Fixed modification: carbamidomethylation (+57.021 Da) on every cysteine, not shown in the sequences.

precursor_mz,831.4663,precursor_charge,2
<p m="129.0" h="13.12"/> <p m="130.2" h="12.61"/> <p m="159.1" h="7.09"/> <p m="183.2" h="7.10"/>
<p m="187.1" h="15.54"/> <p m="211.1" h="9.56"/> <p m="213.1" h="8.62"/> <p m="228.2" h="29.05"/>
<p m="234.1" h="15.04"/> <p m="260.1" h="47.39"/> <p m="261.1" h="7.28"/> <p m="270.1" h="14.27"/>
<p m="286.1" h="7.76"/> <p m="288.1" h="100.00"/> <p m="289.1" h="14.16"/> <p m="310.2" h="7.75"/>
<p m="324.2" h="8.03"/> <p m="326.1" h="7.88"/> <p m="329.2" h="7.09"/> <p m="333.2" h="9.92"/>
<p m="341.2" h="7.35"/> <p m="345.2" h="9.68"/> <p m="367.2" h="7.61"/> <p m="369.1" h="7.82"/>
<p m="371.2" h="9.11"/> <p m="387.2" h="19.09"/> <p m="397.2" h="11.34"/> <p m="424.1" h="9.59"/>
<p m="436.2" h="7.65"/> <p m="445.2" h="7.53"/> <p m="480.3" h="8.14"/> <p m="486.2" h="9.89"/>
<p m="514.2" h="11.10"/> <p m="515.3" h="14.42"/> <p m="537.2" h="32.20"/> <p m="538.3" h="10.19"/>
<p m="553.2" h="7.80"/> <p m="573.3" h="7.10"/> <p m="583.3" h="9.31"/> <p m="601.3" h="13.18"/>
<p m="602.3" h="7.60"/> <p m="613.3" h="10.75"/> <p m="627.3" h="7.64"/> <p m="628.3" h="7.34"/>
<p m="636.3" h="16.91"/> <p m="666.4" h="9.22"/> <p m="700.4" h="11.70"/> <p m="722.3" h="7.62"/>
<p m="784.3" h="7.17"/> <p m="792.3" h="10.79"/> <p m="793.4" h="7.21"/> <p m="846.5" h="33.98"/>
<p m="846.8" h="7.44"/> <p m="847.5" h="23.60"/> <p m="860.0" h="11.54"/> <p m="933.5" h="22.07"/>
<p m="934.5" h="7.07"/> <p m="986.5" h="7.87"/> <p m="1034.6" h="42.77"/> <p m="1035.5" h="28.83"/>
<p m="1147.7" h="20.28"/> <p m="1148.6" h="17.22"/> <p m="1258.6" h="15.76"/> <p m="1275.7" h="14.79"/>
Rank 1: TWVQITSPIVGFVSK
How sure: very strong, 99%
Could also be: none found
Chemical formula: C79H124N18O21
Error: -0.5 ppm
Intensity explained: 55%
Organism: Trichodesmium erythraeum
Observed mass: 1660.918 Da
Order not fixed by the main ion series: T1-W2, P8-I9, S14-K15
Interpreted peaks: y1-H2O at 129.0, immonium W at 159.1, y2 at 234.1, a2 at 260.1, b2-H2O at 270.1, b2 at 288.1, y3 at 333.2, b3-H2O at 369.1, b3 at 387.2, y4 at 480.3, b4 at 515.3, y5 at 537.2, y5 M+1 at 538.3, b5 at 628.3, y6 at 636.3, y8 at 846.5, y9 at 933.5, y9 M+1 at 934.5, y10 at 1034.6, y10 M+1 at 1035.5, y11 at 1147.7, y11 M+1 at 1148.6, y12 at 1275.7

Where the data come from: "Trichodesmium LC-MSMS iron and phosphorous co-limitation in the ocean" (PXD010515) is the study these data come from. Taxon: Trichodesmium erythraeum IMS101. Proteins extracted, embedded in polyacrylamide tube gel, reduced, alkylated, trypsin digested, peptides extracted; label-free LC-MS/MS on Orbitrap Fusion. Recorded for this sample: strain: IMS101. Proteolytic enzyme: trypsin. Recorded on Orbitrap Fusion. Low-resolution MS/MS; allow 0.5 m/z on fragment masses.